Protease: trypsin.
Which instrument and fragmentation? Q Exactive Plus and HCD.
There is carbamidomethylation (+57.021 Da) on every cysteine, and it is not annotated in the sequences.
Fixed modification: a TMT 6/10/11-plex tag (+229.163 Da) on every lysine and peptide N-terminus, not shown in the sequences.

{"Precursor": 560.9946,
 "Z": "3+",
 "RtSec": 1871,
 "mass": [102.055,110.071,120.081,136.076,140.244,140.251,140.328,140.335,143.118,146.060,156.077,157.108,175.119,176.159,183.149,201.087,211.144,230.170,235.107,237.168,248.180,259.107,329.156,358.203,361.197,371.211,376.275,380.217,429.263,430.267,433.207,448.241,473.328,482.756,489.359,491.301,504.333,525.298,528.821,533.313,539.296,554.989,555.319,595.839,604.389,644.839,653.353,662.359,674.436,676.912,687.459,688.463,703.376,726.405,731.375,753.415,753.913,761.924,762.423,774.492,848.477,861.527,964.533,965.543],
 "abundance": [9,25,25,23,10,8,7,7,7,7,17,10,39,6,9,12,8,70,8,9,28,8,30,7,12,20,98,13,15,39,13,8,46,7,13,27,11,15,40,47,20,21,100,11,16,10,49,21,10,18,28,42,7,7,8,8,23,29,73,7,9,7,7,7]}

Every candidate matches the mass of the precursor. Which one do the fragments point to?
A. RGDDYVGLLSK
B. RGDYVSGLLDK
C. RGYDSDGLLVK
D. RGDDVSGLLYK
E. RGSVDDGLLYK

RGDYVSGLLDK, labeled B.

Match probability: 0.99
What each peak is:
136.076: immonium Y
230.170: intact tag
361.197: b4++
376.275: y1
482.756: b7++
491.301: y2
539.296: b8++
554.989: precursor-H2O+++
555.319: precursor-NH3+++
595.839: b9++
604.389: y3
644.839: b10-NH3++
653.353: b10++
703.376: b4-H2O
774.492: y5
861.527: y6